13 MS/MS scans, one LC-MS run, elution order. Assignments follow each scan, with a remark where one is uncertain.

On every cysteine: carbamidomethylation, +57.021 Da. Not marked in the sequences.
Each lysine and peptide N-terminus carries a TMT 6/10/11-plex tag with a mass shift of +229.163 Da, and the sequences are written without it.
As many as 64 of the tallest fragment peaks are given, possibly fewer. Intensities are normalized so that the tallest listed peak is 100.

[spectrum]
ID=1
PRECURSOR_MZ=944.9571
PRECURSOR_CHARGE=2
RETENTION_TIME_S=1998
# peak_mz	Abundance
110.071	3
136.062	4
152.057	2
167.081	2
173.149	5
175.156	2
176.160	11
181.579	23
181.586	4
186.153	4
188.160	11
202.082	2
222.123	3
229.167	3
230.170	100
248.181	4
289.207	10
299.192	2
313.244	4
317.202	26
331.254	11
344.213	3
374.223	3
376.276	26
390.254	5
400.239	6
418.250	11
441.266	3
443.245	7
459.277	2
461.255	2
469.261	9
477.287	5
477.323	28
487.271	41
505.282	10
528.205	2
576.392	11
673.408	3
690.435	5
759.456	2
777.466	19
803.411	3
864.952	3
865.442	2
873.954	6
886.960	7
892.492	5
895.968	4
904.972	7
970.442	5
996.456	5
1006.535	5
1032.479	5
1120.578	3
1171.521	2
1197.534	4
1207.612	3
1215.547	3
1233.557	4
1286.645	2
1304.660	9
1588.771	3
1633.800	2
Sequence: STS[+79.9663]PSNNDSNVTK
Posterior probability: 95%
Lower-ranked matches: none
Assignments: y1 at 376.276, y2 at 477.323, y3 at 576.392, y4 at 690.435, y5 at 777.466, y6 at 892.492, y7 at 1006.535, y8 at 1120.578, y9 at 1207.612, y10 at 1304.660, b1 at 317.202, b2 at 418.250, y4-17 at 673.408, y5-18 at 759.456, y10-18 at 1286.645, b2-18 at 400.239, b3-98 at 487.271, b10-98 at 1215.547, a1 at 289.207, a2 at 390.254, precursor-98(2+) at 895.968, int(SN) at 202.082, int(PSNND) at 528.205, intact tag at 230.170

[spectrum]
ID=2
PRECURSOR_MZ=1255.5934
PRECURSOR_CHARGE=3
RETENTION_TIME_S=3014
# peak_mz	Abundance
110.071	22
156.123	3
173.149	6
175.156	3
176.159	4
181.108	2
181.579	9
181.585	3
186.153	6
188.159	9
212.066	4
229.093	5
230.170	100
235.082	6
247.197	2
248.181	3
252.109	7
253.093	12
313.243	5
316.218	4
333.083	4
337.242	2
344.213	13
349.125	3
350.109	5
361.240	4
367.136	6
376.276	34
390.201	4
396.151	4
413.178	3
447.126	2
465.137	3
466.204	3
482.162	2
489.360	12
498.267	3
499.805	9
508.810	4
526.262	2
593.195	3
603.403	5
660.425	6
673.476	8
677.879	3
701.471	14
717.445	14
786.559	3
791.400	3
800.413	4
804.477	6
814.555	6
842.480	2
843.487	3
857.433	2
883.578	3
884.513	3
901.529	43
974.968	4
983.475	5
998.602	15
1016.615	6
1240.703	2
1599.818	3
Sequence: NKLS[+79.9663]DQNNEDNHDVNNNNEDPSGGNLK at M+2
Posterior probability: 60%
Lower-ranked matches: NKLS[+79.9663]DQNNEDN[+0.9840]HDVNNNNEDPSGGNLK at M+1 [20%]; NKLS[+79.9663]DQNN[+0.9840]EDNHDVNNNNEDPSGGNLK at M+1 [15%]
Assignments under the best match: y1 at 376.276, y2 at 489.360, y3 at 603.403, y4 at 660.425, y5 at 717.445, y6 at 804.477, y7 at 901.529, b1 at 344.213, b2 at 701.471, b3 at 814.555, b4-98 at 883.578, b5-98 at 998.602, b5-98(2+) at 499.805, b7-98 at 1240.703, b8-98(2+) at 677.879, a1 at 316.218, a2 at 673.476, a3 at 786.559, int(NN) at 229.093, int(NH) at 252.109, int(HD) at 253.093, int(DNH) at 367.136, int(PSGGN) at 413.178, int(NHDV) at 466.204, int(DNHD) at 482.162, int(PSGGNL) at 526.262, H immonium at 110.071, intact tag at 230.170

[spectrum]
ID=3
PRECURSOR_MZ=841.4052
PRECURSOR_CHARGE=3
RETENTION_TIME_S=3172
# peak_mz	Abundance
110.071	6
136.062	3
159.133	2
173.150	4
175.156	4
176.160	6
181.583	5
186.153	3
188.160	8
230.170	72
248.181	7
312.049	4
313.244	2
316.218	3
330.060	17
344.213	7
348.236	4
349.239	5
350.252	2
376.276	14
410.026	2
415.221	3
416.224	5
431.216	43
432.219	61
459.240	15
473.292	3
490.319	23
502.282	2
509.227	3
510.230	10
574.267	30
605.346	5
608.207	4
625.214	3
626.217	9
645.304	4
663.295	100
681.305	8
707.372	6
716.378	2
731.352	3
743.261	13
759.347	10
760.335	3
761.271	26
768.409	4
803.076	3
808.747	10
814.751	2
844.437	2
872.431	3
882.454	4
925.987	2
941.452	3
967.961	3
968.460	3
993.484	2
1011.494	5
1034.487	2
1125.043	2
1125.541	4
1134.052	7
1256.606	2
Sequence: NDDANLSKDENY[+79.9663]N[+0.9840]NK
Posterior probability: 80%
Lower-ranked matches: something unlisted [20%]
Assignments: y1 at 376.276, y2 at 490.319, y3 at 605.346, b1 at 344.213, b2 at 459.240, b3 at 574.267, b4 at 645.304, b5 at 759.347, b6 at 872.431, b9(2+) at 716.378, y2-17 at 473.292, b7-18 at 941.452, b9-18(2+) at 707.372, a1 at 316.218, a5 at 731.352, a6 at 844.437, precursor-98(3+) at 808.747, intact tag at 230.170

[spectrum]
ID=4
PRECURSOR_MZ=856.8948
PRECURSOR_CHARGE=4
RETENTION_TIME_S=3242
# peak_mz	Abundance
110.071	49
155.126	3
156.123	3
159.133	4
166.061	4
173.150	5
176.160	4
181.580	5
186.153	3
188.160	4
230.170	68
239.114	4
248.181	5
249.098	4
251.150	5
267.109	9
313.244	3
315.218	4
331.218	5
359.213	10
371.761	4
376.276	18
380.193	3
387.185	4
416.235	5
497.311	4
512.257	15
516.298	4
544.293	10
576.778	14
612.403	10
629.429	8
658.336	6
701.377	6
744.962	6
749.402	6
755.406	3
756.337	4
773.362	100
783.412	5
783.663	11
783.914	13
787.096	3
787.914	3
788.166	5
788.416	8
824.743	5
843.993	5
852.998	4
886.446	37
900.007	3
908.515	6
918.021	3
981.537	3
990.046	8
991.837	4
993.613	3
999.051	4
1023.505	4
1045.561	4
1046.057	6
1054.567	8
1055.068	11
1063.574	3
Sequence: EGQNDIHEYES[+79.9663]ES[+79.9663]S[+79.9663]KHNIPRK
Posterior probability: 30%
Lower-ranked matches: EGQNDIHEY[+79.9663]ES[+79.9663]ES[+79.9663]SKHNIPRK [25%]; EGQNDIHEY[+79.9663]ES[+79.9663]ESS[+79.9663]KHNIPRK [20%]; EGQNDIHEY[+79.9663]ESES[+79.9663]S[+79.9663]KHNIPRK [20%]
Assignments under the best match: y1 at 376.276, y3 at 629.429, y3(2+) at 315.218, y4(2+) at 371.761, y6 at 993.613, y6(2+) at 497.311, b1 at 359.213, b2 at 416.235, b3 at 544.293, b4 at 658.336, b5 at 773.362, b6 at 886.446, b7 at 1023.505, b7(2+) at 512.257, b8(2+) at 576.778, y3-17 at 612.403, b5-17 at 756.337, a1 at 331.218, a3 at 516.298, int(HE-28) at 239.114, int(HE-18) at 249.098, int(IH) at 251.150, int(HE) at 267.109, int(IHE) at 380.193, H immonium at 110.071, intact tag at 230.170

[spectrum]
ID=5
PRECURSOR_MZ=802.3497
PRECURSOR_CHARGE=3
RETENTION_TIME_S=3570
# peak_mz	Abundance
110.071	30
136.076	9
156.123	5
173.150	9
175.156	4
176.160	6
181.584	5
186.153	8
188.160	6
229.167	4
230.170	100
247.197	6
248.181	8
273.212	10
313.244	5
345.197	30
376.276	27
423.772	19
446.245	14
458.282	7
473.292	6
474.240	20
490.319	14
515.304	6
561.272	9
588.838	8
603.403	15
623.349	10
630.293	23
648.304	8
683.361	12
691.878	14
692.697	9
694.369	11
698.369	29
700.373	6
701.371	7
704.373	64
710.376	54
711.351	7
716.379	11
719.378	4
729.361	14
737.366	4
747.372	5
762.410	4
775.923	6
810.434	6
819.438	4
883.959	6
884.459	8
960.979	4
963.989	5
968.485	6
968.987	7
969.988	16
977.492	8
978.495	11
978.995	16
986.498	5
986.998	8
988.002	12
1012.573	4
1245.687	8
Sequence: DESS[+79.9663]VHS[+79.9663]FNS[+79.9663]SRLNK
Posterior probability: 65%
Lower-ranked matches: DESS[+79.9663]VHS[+79.9663]FNSS[+79.9663]RLNK [25%]; DESSVHS[+79.9663]FNS[+79.9663]S[+79.9663]RLNK [5%]
Assignments under the best match: y1 at 376.276, y2 at 490.319, y3 at 603.403, y5(2+) at 423.772, b1 at 345.197, b2 at 474.240, b3 at 561.272, y2-17 at 473.292, y6-98(2+) at 458.282, y7-98(2+) at 515.304, y8-98(2+) at 588.838, b4-98 at 630.293, b5-98 at 729.361, a2 at 446.245, H immonium at 110.071, intact tag at 230.170

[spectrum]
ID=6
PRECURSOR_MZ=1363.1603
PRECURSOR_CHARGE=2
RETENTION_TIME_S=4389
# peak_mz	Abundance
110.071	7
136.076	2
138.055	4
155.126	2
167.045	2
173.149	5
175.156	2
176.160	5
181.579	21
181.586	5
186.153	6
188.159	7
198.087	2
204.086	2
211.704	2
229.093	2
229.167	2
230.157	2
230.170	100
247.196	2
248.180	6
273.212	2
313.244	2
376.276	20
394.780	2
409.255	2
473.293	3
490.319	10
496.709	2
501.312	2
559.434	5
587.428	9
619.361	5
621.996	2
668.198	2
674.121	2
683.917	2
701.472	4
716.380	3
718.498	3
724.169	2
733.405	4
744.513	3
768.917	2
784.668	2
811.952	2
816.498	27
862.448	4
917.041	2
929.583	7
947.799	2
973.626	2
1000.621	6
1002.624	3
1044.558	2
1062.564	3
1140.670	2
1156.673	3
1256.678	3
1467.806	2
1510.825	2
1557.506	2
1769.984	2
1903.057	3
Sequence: KNDLASS[+79.9663]VNDS[+79.9663]IENENK at M+1
Posterior probability: 40%
Lower-ranked matches: KNDLAS[+79.9663]SVNDS[+79.9663]IENENK at M+1 [35%]; KNDLAS[+79.9663]S[+79.9663]VNDSIENENK at M+1 [25%]
Assignments under the best match: y1 at 376.276, y2 at 490.319, y3 at 619.361, y4 at 733.405, y5 at 862.448, b1 at 587.428, b2 at 701.472, b3 at 816.498, b4 at 929.583, b5 at 1000.621, y2-17 at 473.293, y4-17 at 716.380, y7-98 at 1044.558, b7-98 at 1156.673, a1 at 559.434, intact tag at 230.170

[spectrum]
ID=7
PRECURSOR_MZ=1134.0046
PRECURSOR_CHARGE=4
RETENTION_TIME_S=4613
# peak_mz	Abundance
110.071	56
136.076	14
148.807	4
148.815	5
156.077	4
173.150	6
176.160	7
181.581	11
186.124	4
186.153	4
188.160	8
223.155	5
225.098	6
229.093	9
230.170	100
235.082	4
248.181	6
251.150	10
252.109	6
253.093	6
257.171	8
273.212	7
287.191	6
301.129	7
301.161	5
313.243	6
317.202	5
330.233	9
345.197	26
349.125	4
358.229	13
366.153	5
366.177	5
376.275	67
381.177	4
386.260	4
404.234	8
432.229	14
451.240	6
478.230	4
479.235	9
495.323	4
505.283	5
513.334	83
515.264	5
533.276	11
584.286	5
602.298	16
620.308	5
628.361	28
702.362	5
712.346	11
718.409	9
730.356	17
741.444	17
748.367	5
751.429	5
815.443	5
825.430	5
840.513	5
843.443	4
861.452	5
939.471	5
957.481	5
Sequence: DSTSQLNGCDNT[+79.9663]EDIHLNNHYTADQM[+15.9949]YNNVIDHK at M+2
Posterior probability: 25%
Lower-ranked matches: DSTSQLNGCDNTEDIHLNNHYT[+79.9663]ADQM[+15.9949]YNNVIDHK at M+2 [20%]; DSTSQLNGCDNTEDIHLNNHYTADQM[+15.9949]Y[+79.9663]NNVIDHK at M+2 [15%]; DSTSQLNGCDNTEDIHLNNHY[+79.9663]TADQM[+15.9949]YNNVIDHK at M+2 [10%]; something unlisted [30%]
Assignments under the best match: y1 at 376.275, y2 at 513.334, y2(2+) at 257.171, y3 at 628.361, y4 at 741.444, y5 at 840.513, b1 at 345.197, b2 at 432.229, b3 at 533.276, b4 at 620.308, b5 at 748.367, b6 at 861.452, y2-18 at 495.323, b3-18 at 515.264, b4-18 at 602.298, b5-18 at 730.356, b6-18 at 843.443, b7-18 at 957.481, a1 at 317.202, a2 at 404.234, a3 at 505.283, int(IH-28) at 223.155, int(DH-28) at 225.098, int(NN) at 229.093, int(IH) at 251.150, int(NH) at 252.109, int(DH) at 253.093, int(HY) at 301.129, int(NNH) at 366.153, int(DIH) at 366.177, int(HLNN) at 479.235, H immonium at 110.071, Y immonium at 136.076, intact tag at 230.170

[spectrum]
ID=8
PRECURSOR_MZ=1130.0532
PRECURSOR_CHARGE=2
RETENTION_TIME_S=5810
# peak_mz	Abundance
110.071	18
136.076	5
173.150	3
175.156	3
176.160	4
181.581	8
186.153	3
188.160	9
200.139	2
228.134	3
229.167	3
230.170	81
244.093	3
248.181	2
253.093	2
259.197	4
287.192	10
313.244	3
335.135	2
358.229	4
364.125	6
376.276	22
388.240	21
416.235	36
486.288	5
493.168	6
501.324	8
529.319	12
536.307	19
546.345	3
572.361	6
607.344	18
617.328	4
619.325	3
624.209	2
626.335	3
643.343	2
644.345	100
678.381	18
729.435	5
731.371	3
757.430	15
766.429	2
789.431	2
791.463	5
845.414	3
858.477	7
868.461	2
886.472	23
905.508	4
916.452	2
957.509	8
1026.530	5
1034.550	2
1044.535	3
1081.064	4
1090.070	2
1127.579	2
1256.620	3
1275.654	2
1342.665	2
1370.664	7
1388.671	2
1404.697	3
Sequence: GELDIEAST[+79.9663]ENIAACK
Posterior probability: 55%
Lower-ranked matches: GELDIEAS[+79.9663]TENIAACK [45%]
Assignments under the best match: y1 at 376.276, y2 at 536.307, y3 at 607.344, y4 at 678.381, y5 at 791.463, y6 at 905.508, y7 at 1034.550, b1 at 287.192, b2 at 416.235, b3 at 529.319, b4 at 644.345, b5 at 757.430, b6 at 886.472, b7 at 957.509, b8 at 1044.535, y10-98 at 1275.654, y11-98 at 1404.697, b4-18 at 626.335, b6-18 at 868.461, b8-18 at 1026.530, b9-98 at 1127.579, b10-98 at 1256.620, b11-98 at 1370.664, a1 at 259.197, a2 at 388.240, a3 at 501.324, a5 at 729.435, a6 at 858.477, precursor-98(2+) at 1081.064, int(NI-28) at 200.139, int(NI) at 228.134, int(EN) at 244.093, intact tag at 230.170

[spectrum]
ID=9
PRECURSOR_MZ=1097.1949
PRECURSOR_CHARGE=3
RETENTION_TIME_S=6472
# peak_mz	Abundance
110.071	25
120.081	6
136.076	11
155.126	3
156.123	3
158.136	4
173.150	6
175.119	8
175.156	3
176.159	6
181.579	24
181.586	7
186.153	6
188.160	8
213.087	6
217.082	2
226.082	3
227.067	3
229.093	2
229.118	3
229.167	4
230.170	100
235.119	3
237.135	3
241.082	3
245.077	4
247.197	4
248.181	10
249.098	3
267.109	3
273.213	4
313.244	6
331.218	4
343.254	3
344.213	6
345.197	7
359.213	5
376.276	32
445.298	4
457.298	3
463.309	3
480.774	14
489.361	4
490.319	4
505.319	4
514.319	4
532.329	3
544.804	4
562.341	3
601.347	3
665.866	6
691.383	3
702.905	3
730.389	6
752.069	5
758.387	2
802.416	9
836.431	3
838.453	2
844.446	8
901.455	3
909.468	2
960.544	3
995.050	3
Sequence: EKEDQIEEIDELENNQEDS[+79.9663]SK at M+1
Posterior probability: 75%
Lower-ranked matches: EKEDQIEEIDELENNQEDSS[+79.9663]K at M+1 [15%]
Assignments under the best match: y1 at 376.276, y2 at 463.309, b1 at 359.213, b4 at 960.544, b4(2+) at 480.774, b5(2+) at 544.804, b6(2+) at 601.347, b7(2+) at 665.866, b8(2+) at 730.389, b10(2+) at 844.446, y2-18 at 445.298, y3-98 at 532.329, a1 at 331.218, intact tag at 230.170

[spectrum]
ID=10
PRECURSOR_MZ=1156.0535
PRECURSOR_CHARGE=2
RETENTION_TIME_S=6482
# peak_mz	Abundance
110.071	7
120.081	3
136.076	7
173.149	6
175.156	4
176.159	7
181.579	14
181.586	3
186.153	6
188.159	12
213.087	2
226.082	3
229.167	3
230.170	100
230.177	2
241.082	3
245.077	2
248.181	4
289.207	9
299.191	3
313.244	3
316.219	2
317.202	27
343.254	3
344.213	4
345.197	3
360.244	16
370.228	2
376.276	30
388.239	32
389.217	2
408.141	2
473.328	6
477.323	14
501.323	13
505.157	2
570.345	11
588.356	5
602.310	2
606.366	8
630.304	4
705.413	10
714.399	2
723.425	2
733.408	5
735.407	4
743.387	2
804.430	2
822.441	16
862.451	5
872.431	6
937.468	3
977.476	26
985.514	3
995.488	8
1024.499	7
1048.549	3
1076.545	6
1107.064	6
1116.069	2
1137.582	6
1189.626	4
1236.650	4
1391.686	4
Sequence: SAIS[+79.9663]YEDVLSDSEETK
Posterior probability: 99%
Lower-ranked matches: none
Assignments: y1 at 376.276, y2 at 477.323, y3 at 606.366, y4 at 735.407, y5 at 822.441, y6 at 937.468, y7 at 1024.499, y8 at 1137.582, y9 at 1236.650, b1 at 317.202, b2 at 388.239, b3 at 501.323, y3-18 at 588.356, y5-18 at 804.430, b2-18 at 370.228, b4-98 at 570.345, b5-98 at 733.408, b6-98 at 862.451, b7-98 at 977.476, b8-98 at 1076.545, b9-98 at 1189.626, b11-98 at 1391.686, a1 at 289.207, a2 at 360.244, a3 at 473.328, precursor-98(2+) at 1107.064, int(ED) at 245.077, int(YED) at 408.141, Y immonium at 136.076, intact tag at 230.170

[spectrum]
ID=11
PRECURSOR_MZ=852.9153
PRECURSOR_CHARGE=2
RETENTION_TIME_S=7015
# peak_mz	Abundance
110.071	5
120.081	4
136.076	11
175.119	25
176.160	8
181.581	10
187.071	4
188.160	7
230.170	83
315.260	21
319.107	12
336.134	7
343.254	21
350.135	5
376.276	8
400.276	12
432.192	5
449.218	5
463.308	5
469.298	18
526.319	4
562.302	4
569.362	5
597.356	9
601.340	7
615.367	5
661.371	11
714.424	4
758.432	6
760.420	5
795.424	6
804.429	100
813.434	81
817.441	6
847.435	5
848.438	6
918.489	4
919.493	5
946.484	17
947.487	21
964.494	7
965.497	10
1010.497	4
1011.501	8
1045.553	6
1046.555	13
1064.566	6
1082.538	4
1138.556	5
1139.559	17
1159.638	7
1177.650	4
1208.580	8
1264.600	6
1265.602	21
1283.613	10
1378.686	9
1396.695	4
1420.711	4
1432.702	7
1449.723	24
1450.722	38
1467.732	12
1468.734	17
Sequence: LGS[+79.9663]GAYGEVLLCR at M+1
Posterior probability: 40%
Lower-ranked matches: something unlisted [60%]
Assignments: y1 at 175.119, b1 at 343.254, b2 at 400.276, b3-98 at 469.298, b4-98 at 526.319, b5-98 at 597.356, b6-98 at 760.420, b7-98 at 817.441, b8-98 at 946.484, b9-98 at 1045.553, a1 at 315.260, Y immonium at 136.076, intact tag at 230.170, b8-98+i at 947.487, b9-98+i at 1046.555

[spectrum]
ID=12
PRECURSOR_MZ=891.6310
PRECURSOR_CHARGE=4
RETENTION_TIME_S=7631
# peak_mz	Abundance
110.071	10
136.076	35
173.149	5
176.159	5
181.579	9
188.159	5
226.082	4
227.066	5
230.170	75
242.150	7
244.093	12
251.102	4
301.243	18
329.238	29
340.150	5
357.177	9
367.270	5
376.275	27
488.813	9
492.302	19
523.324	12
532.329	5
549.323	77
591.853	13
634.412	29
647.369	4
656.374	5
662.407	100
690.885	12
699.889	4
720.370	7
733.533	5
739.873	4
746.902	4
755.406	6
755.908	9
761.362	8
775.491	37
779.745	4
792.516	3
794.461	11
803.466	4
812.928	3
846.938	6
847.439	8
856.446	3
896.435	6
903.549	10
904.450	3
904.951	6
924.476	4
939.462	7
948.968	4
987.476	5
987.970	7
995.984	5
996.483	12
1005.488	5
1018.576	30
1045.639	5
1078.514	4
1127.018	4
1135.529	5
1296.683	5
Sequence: VYGILQDYNS[+79.9663]DS[+79.9663]NES[+79.9663]EHS[+79.9663]NEKK
Posterior probability: 35%
Lower-ranked matches: VYGILQDY[+79.9663]NS[+79.9663]DS[+79.9663]NESEHS[+79.9663]NEKK [20%]; VYGILQDY[+79.9663]NSDS[+79.9663]NES[+79.9663]EHS[+79.9663]NEKK [20%]; VYGILQDY[+79.9663]NS[+79.9663]DSNES[+79.9663]EHS[+79.9663]NEKK [20%]
Assignments under the best match: y1 at 376.275, y2 at 733.533, y2(2+) at 367.270, y4(2+) at 488.813, b1 at 329.238, b2 at 492.302, b3 at 549.323, b4 at 662.407, b5 at 775.491, b6 at 903.549, b7 at 1018.576, y5-98 at 1045.639, y5-98(2+) at 523.324, y6-98(2+) at 591.853, y7-98(2+) at 656.374, y8-98(2+) at 739.873, a1 at 301.243, a4 at 634.412, int(LQ) at 242.150, int(QD) at 244.093, int(LQD) at 357.177, H immonium at 110.071, Y immonium at 136.076, intact tag at 230.170

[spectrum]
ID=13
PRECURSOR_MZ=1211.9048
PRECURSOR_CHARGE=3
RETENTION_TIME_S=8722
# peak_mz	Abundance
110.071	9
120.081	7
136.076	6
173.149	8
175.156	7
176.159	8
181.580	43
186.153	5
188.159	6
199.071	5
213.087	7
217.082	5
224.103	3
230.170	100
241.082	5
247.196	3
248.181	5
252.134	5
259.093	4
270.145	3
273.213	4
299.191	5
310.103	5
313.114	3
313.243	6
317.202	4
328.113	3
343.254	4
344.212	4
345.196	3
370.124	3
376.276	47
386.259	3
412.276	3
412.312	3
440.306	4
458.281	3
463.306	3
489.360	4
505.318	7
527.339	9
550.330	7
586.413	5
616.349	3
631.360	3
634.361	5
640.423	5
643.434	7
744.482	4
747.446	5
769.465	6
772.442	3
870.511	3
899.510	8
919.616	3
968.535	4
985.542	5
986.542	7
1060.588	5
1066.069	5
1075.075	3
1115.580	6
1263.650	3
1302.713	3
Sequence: PLSIEESFENSEESEES[+79.9663]VADIQQLEEK
Posterior probability: 35%
Lower-ranked matches: PLSIEESFENSEES[+79.9663]EESVADIQQLEEK [30%]; PLSIEESFENS[+79.9663]EESEESVADIQQLEEK [25%]; something unlisted [10%]
Assignments under the best match: y1 at 376.276, y2 at 505.318, y3 at 634.361, y4 at 747.446, y9 at 1302.713, b2 at 440.306, b3 at 527.339, b4 at 640.423, b5 at 769.465, b7 at 985.542, y3-18 at 616.349, y6-17 at 986.542, a2 at 412.312, F immonium at 120.081, intact tag at 230.170

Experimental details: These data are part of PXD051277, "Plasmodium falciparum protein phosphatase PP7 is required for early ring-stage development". The sample was taken from Plasmodium falciparum 3D7. The proteins underwent trypsin digestion. The mass spectrometer used was Orbitrap Eclipse, with HCD as the fragmentation method.